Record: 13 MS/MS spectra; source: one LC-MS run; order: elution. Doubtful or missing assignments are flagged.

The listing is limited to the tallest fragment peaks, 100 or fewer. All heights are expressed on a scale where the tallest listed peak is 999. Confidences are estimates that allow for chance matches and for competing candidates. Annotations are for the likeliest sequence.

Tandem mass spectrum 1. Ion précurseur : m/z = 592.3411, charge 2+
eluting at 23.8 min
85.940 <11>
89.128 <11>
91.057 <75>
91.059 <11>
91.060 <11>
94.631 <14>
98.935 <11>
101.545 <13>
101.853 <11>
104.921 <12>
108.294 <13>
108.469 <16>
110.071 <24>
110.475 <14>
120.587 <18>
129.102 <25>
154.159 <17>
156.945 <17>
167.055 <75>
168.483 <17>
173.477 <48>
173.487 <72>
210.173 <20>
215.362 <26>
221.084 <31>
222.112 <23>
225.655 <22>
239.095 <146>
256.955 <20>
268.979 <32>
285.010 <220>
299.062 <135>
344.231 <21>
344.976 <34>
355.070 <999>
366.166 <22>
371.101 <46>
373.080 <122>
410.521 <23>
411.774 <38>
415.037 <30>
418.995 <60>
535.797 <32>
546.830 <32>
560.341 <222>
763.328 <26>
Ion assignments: no assignments
Leading candidate: unassigned
Neutral mass: 1182.668 Da

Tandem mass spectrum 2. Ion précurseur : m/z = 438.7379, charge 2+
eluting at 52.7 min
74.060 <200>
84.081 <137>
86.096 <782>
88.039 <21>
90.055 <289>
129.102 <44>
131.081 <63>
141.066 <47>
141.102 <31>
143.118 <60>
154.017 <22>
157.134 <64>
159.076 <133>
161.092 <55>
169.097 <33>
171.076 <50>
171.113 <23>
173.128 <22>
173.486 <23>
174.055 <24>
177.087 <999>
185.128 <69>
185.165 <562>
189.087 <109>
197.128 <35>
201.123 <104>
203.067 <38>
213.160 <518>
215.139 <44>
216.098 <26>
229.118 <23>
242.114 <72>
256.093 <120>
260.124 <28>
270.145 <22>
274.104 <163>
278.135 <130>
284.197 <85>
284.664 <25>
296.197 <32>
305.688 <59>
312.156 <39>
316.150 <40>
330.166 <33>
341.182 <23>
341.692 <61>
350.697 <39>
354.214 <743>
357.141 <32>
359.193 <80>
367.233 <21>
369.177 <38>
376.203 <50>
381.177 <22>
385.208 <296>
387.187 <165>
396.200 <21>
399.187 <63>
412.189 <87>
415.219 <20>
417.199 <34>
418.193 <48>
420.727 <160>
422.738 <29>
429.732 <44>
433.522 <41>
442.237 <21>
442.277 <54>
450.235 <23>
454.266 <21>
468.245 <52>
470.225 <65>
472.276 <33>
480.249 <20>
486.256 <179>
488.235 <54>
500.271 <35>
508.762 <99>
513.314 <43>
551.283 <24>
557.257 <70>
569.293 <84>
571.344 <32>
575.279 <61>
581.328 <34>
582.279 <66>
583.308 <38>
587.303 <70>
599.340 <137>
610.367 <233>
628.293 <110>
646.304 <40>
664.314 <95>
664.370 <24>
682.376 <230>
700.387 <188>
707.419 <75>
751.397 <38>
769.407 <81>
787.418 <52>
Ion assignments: 177.087 y2, 86.096 L/I immonium, 185.165 a2, 213.160 b2, 90.055 y1, 682.376 b7-H2O, 74.060 T immonium, 700.387 b7, 486.256 b5, 387.187 int LASD, 274.104 int ASD, 599.340 b6, 159.076 y2-H2O, 278.135 y3, 256.093 int ASD-H2O, 189.087 int TS, 201.123 int DI-CO, 664.314 y7, 284.197 b3, 769.407 b8-H2O, 185.128 int LA, 157.134 int LA-CO, 161.092 int TS-CO, 488.235 y5-H2O, 468.245 b5-H2O, 787.418 b8, 171.076 int TS-H2O, 429.732 p-H2O²⁺, 215.139 int IT, 316.150 int SDI, 646.304 y7-H2O, 312.156 int DIT-H2O, 203.067 int SD, 197.128 int IT-H2O, 417.199 int SDIT, 581.328 b6-H2O, 330.166 int DIT, 571.344 a6, 260.124 y3-H2O, 229.118 int DI, 88.039 D immonium
Leading candidate: VLASDITSA
Assignment confidence: 95%
Intensity explained: 61% | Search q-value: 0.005 | Taxon: Homo sapiens | Neutral mass: 875.461 Da

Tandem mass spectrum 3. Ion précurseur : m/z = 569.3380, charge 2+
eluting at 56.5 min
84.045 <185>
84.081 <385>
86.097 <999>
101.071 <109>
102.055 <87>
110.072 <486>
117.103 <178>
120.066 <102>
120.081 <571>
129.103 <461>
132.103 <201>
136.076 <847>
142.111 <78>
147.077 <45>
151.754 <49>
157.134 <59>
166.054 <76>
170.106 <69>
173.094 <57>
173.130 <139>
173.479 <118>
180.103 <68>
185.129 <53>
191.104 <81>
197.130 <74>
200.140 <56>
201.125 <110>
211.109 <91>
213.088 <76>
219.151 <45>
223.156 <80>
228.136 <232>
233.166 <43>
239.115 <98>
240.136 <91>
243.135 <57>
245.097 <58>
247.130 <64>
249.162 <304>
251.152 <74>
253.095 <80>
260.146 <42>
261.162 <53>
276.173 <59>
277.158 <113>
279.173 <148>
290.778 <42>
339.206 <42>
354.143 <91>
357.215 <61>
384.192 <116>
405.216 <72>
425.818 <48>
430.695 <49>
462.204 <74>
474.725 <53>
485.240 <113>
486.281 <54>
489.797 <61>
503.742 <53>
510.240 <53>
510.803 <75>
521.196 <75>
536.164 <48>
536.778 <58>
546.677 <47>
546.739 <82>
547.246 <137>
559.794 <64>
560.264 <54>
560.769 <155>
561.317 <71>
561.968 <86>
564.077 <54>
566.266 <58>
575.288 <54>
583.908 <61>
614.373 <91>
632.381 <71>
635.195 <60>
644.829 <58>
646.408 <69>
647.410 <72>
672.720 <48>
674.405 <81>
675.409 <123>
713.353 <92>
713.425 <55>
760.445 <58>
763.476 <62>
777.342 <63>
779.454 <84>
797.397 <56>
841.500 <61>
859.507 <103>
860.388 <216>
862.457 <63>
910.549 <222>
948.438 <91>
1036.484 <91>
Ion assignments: 86.097 L/I immonium, 120.081 F immonium, 84.081 K-NH3 immonium, 228.136 b2, 910.549 y7, 132.103 y1, 84.045 E-H2O immonium, 279.173 y2, 101.071 Q immonium, 859.507 b7, 211.109 b2-NH3, 102.055 E immonium, 510.803 y8-H2O²⁺, 405.216 int FKE, 763.476 y6, 841.500 b7-H2O, 357.215 int EKV, 760.445 b6, 200.140 a2, 486.281 b4-NH3, 261.162 y2-H2O, 339.206 int EKV-H2O
Leading candidate: VQFKEKVFL
Assignment confidence: 80%
Lower-ranked matches: something else - 20%
Neutral mass: 1136.661 Da
Further peaks fit a co-eluting peptide: YLM[Oxidation]EVTHDL/2 at m/z 568.77, with 247.130 y2, 277.158 b2, 384.192 y3, 485.240 y4, 713.353 y6, 860.388 y7

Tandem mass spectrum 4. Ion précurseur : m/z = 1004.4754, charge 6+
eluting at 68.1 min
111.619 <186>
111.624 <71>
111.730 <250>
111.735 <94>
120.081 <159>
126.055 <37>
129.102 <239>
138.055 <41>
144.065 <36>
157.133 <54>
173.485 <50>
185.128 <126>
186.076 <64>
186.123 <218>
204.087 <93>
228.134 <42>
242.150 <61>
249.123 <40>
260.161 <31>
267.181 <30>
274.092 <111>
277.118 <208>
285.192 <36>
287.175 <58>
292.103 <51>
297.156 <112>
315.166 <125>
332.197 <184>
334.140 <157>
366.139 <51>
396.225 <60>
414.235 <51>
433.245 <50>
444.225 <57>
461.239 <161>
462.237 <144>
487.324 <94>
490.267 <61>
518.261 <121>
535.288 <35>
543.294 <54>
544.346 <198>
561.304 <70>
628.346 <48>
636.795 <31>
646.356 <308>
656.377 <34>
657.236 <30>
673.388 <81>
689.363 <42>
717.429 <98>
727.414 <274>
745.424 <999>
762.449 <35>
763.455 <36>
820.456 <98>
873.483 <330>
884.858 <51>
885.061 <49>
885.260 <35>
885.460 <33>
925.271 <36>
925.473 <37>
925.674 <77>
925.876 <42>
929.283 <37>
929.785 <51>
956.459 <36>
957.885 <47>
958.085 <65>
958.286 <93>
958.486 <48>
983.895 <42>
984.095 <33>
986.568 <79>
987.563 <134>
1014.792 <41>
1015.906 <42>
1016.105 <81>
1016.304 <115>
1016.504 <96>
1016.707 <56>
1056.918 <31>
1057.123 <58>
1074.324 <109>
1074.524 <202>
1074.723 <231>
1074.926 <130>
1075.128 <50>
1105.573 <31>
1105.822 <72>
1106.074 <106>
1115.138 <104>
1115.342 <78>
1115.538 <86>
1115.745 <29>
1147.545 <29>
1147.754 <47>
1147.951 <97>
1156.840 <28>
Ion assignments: no assignments
Leading candidate: unknown
Neutral mass: 6020.809 Da

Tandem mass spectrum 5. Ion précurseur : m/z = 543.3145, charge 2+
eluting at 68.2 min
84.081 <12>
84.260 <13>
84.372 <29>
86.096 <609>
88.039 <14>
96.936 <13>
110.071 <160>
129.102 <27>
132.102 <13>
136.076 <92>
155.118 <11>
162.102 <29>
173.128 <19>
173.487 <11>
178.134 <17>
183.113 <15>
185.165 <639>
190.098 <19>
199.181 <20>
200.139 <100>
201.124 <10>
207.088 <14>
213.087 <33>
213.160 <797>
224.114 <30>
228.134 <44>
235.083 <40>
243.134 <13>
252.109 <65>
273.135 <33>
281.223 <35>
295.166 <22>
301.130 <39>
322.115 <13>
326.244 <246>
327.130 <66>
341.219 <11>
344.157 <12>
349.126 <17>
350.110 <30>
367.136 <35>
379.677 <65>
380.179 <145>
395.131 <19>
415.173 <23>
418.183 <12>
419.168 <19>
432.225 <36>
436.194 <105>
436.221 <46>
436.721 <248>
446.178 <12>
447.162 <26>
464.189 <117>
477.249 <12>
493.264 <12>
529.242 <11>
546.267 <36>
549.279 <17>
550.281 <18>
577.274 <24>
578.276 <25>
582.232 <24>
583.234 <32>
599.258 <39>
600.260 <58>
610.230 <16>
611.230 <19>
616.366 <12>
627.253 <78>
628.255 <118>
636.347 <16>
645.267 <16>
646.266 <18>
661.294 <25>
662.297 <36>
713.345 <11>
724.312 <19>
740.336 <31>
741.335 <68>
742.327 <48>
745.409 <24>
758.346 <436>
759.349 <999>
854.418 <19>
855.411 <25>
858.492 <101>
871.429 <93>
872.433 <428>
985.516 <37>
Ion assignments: no assignments
Leading candidate: no confident match
Neutral mass: 1084.614 Da
Some peaks fit a peptide that may have been co-isolated: VLLPDNHYL/2 at m/z 542.30, with 132.102 y1, 213.160 b2, 295.166 y2, 326.244 b3, 432.225 y3, 546.267 y4, 661.294 y5, 758.346 y6, 871.429 y7

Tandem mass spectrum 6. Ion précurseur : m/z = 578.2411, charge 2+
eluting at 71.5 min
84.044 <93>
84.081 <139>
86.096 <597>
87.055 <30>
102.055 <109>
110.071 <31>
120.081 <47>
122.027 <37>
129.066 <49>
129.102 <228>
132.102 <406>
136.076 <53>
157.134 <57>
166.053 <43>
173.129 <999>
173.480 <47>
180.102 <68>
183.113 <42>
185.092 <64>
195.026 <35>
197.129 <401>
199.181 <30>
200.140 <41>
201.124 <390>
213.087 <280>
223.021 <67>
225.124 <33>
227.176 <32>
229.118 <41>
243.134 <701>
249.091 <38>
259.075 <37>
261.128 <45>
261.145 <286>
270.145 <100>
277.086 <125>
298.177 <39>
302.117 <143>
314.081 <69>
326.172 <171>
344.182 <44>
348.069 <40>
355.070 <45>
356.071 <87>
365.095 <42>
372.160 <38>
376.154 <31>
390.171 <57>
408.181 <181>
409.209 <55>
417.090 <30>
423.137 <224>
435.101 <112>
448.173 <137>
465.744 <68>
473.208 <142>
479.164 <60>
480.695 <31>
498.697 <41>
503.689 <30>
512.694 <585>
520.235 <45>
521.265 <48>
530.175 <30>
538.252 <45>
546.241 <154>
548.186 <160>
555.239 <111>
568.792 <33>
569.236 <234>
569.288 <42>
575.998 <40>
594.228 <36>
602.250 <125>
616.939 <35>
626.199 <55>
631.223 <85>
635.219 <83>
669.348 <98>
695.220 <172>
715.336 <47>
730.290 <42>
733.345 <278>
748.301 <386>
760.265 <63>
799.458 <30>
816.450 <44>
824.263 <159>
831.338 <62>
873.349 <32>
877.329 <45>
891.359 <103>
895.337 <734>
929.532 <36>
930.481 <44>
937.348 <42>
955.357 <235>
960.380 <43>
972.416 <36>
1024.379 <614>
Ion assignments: no assignments
Leading candidate: not identified
Neutral mass: 1154.468 Da

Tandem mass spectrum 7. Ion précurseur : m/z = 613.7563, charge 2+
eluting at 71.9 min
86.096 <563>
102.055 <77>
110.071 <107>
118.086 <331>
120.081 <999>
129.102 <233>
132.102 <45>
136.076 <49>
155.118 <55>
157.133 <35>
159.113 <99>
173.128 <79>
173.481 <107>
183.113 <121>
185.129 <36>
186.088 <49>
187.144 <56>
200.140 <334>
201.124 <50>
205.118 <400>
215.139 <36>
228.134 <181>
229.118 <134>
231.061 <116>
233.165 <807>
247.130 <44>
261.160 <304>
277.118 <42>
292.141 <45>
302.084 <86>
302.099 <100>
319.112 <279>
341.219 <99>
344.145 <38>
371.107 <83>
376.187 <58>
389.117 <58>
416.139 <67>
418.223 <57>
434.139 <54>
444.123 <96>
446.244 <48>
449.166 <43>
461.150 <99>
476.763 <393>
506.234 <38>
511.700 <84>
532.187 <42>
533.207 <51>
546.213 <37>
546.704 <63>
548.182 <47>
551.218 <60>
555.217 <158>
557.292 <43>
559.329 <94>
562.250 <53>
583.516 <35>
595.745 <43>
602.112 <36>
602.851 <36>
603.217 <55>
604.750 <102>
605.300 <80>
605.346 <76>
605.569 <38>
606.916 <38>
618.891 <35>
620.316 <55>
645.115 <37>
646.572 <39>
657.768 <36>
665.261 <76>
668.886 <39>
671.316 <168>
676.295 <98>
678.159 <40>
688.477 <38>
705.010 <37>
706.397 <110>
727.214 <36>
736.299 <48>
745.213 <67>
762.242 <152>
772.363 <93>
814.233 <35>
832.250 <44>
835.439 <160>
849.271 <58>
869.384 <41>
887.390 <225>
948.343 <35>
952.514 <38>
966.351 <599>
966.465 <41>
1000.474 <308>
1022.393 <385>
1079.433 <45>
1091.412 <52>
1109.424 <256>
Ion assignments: 120.081 F immonium, 233.165 a2, 966.351 y8, 86.096 L/I immonium, 118.086 y1, 261.160 b2, 1109.424 b9, 229.118 y2-H2O, 604.750 p-H2O²⁺, 102.055 E immonium, 376.187 b3, 1091.412 b9-H2O, 736.299 y6, 1079.433 y9, 247.130 y2, 344.145 int IDD, 948.343 y8-H2O
Leading candidate: FIDDM[Oxidation]NMPEV
Assignment confidence: 35%
Lower-ranked matches: FIDDMNM[Oxidation]PEV - 30%; something else - 35%
Neutral mass: 1225.498 Da

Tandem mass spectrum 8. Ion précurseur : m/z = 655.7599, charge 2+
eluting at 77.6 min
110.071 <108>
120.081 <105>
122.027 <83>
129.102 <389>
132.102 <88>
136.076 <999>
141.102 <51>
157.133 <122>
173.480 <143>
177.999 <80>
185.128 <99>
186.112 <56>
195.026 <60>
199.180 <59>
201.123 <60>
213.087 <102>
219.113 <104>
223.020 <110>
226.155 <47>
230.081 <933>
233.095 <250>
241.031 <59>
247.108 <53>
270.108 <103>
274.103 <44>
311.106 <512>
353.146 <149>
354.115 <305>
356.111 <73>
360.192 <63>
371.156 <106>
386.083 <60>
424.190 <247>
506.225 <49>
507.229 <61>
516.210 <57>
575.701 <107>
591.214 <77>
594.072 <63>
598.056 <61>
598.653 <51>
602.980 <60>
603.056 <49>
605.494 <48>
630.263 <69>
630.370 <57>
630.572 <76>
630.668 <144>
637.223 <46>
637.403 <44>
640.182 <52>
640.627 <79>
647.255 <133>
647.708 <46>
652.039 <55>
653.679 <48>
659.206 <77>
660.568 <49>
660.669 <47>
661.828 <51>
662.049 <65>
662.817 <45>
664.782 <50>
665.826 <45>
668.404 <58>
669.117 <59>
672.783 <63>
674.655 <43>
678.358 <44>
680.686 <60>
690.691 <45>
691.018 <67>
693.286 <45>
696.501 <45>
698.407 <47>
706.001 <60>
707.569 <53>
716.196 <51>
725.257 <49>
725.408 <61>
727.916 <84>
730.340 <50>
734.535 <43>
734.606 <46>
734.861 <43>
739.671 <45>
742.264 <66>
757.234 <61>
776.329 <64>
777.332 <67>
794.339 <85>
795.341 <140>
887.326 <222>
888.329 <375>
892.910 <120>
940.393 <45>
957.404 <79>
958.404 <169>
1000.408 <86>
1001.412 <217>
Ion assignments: no assignments
Leading candidate: no confident match
Neutral mass: 1309.505 Da

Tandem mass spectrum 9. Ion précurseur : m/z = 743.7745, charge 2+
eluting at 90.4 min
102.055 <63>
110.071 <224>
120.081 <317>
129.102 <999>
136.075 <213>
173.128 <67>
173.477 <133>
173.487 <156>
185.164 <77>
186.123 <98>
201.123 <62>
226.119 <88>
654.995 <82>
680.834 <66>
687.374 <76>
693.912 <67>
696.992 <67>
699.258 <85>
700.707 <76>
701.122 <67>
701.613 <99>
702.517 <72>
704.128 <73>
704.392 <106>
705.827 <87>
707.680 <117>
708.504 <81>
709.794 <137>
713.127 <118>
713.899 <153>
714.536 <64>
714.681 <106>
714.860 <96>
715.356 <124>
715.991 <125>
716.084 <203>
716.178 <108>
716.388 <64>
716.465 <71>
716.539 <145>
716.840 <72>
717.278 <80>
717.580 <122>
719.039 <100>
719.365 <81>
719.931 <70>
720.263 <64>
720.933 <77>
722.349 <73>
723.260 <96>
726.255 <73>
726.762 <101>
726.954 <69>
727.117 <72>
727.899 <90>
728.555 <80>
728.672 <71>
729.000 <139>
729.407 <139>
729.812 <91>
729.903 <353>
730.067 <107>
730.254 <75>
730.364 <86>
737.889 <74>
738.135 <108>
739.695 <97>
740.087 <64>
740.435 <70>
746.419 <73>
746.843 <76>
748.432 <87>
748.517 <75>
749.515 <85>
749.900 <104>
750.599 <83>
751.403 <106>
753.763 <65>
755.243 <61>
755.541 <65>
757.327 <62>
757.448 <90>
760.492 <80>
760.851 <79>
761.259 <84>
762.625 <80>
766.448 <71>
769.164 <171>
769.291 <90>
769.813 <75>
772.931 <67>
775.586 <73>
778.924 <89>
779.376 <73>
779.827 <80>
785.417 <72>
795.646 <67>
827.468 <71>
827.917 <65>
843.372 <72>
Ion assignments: no assignments
Leading candidate: no reliable match
Neutral mass: 1485.534 Da

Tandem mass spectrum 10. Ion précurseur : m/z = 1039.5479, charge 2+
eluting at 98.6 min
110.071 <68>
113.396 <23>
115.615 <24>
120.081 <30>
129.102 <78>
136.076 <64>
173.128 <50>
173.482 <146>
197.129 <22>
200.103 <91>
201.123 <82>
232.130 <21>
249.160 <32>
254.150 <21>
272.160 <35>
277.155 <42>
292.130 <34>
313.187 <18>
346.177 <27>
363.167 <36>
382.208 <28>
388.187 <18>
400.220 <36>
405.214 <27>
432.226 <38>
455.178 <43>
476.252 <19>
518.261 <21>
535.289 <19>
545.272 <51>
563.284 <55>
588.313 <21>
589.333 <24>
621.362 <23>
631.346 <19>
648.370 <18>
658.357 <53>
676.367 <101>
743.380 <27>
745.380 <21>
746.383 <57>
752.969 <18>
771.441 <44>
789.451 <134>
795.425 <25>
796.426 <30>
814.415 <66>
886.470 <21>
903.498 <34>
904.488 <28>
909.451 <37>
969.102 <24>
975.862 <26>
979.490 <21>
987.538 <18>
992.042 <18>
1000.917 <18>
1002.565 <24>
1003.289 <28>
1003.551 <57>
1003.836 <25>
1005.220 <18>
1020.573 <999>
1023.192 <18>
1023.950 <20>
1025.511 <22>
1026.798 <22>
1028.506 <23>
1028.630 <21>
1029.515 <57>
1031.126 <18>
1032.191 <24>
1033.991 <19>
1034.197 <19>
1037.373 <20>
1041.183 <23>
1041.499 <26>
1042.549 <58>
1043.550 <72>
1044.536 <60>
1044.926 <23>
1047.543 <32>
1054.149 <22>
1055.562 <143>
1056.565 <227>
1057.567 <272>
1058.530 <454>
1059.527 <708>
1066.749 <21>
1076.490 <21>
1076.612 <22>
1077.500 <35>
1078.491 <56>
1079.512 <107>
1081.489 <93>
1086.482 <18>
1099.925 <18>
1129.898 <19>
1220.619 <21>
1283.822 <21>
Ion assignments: no assignments
Leading candidate: unknown
Neutral mass: 2077.081 Da

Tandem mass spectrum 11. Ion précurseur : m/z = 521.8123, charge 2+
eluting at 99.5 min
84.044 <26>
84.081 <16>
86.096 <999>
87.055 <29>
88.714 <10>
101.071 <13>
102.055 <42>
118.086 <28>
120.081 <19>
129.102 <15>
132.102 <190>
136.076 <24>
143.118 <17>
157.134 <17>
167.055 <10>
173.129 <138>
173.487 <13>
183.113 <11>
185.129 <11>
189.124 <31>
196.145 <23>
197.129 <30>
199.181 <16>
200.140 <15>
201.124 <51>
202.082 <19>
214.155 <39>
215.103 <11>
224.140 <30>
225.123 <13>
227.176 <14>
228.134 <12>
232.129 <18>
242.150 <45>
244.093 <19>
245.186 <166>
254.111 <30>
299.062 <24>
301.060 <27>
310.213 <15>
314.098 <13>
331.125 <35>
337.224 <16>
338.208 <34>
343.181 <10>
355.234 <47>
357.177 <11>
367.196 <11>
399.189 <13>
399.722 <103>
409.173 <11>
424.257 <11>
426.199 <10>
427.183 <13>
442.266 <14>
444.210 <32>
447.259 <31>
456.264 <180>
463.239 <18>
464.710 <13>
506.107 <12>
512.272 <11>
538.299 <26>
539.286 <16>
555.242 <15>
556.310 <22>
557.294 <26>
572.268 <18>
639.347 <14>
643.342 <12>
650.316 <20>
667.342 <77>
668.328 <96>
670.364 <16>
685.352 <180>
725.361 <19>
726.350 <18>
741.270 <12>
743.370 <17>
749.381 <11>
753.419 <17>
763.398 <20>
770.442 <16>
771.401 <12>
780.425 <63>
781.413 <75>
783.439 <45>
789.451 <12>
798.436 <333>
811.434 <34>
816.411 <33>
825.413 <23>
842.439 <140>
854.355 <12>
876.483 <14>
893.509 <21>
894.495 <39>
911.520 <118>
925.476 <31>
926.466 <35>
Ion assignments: 86.096 L/I immonium, 798.436 b7, 132.102 y1, 685.352 b6, 245.186 y2, 173.129 int LS-CO, 911.520 b8, 668.328 b6-NH3, 667.342 b6-H2O, 781.413 b7-NH3, 780.425 b7-H2O, 201.124 int LS, 355.234 b3, 242.150 b2, 102.055 E immonium, 214.155 a2, 894.495 b8-NH3, 331.125 int SNE, 338.208 b3-NH3, 444.210 int LSNE, 224.140 b2-H2O, 87.055 N immonium, 84.044 E-H2O immonium, 538.299 b5-H2O, 556.310 b5, 893.509 b8-H2O, 244.093 int NE, 202.082 int SN, 337.224 b3-H2O, 770.442 a7, 539.286 b5-NH3, 227.176 y2-H2O, 442.266 b4, 101.071 a1, 225.123 b2-NH3, 424.257 b4-H2O, 357.177 int NEL, 183.113 int LS-H2O
Leading candidate: QLLSNELLL
Assignment confidence: 99%
Intensity explained: 67% | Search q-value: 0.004 | Taxon: Homo sapiens | Neutral mass: 1041.610 Da

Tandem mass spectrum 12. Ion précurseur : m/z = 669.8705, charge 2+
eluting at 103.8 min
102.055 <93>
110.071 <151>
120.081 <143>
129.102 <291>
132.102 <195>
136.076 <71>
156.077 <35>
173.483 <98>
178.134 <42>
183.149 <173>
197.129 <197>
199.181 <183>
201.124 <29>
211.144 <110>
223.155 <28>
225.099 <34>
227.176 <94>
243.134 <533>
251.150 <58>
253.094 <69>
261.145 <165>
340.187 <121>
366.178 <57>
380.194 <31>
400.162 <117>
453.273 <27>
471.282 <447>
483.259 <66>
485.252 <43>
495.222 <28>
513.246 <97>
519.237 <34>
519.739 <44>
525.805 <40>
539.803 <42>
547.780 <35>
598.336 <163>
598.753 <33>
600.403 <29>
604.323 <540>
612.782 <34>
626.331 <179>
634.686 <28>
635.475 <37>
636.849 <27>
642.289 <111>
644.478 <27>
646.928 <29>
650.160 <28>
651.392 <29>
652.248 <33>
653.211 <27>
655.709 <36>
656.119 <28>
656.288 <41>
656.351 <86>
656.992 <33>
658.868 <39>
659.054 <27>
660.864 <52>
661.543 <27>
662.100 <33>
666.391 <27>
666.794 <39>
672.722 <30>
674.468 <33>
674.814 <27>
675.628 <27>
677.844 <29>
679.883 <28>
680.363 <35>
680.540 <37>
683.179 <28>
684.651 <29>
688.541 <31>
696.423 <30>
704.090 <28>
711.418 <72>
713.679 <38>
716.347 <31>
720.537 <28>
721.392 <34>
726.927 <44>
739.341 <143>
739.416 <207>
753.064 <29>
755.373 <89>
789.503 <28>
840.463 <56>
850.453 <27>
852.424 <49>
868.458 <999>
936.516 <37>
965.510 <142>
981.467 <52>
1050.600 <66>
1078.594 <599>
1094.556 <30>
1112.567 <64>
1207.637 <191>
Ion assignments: 868.458 b7, 1078.594 b9, 604.323 b10²⁺, 243.134 y2-H2O, 471.282 y4, 739.416 b6, 132.102 y1, 1207.637 b10, 199.181 a2, 626.331 b5, 183.149 int PI-CO, 261.145 y2, 598.336 a5, 110.071 H immonium, 120.081 F immonium, 965.510 b8, 340.187 int LEP, 400.162 int FDH, 211.144 int PI, 513.246 int LFDH, 227.176 b2, 102.055 E immonium, 711.418 a6, 253.094 int DH, 483.259 b8²⁺, 1050.600 a9, 1112.567 y9, 251.150 int HL, 366.178 int DHL, 840.463 a7, 660.864 p-H2O²⁺, 539.803 b9²⁺, 547.780 y9-H2O²⁺, 225.099 int DH-CO, 380.194 int HLE, 1094.556 y9-H2O, 495.222 int DHLE, 223.155 int HL-CO, 453.273 y4-H2O
Leading candidate: LLFDHLEPIEL
Assignment confidence: 95%
Intensity explained: 69% | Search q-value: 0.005 | Taxon: Homo sapiens | Neutral mass: 1337.726 Da

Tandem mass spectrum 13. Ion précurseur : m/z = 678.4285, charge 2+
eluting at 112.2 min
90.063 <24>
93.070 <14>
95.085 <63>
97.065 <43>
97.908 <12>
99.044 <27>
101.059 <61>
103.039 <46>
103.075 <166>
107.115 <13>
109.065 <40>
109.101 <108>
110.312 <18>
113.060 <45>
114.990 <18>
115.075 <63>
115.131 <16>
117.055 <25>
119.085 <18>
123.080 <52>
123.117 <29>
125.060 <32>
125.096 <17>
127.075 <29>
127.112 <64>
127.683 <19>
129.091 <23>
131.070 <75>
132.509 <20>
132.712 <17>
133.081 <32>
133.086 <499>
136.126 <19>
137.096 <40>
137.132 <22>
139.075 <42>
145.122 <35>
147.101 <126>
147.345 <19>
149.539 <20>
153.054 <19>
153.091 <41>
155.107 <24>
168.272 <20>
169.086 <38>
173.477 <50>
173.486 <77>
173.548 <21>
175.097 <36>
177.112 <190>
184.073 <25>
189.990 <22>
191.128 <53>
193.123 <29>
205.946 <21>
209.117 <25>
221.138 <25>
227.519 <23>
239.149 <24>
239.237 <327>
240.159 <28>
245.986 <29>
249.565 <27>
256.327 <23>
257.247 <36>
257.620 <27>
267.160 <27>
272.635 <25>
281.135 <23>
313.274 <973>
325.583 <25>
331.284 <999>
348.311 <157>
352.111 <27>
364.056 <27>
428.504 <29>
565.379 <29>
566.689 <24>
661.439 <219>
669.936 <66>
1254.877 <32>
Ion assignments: no assignments
Leading candidate: unassigned
Neutral mass: 1354.842 Da

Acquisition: The sample was sourced from Homo sapiens. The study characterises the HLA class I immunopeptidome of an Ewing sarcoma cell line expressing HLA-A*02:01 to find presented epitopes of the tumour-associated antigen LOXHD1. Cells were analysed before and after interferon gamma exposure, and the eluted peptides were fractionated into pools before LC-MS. Sample conditions: run type: fraction series; strain: SK-N-MC expressing HLA-A*02:01; material: cells; health: Ewing sarcoma; treatment: interferon gamma; dose: 100 IU/mL; time: 24 h; extract: HLA class I peptides (bb7.2 immunoprecipitation); fraction: 3. Protease: none. Measured on Orbitrap Fusion (HCD).